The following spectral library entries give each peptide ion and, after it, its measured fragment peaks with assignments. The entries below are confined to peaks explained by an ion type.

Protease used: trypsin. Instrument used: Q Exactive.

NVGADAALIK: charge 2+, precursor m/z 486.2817
101.0707 7 internal GA-CO
129.0664 2 internal GA
129.1029 17 y1-H2O
130.0864 6 y1-NH3
147.1128 12 y1
186.1238 100 a2
187.0711 4 internal AD
197.0921 4 b2-NH3
214.1191 14 b2
244.0930 8 internal GAD
256.1653 5 internal AAL
258.1086 11 internal ADA
260.1974 9 y2
315.1295 11 internal GADA
373.2816 9 y3
444.3208 3 y4
515.3537 9 y5
758.4395 27 y8
Probability correct: 99%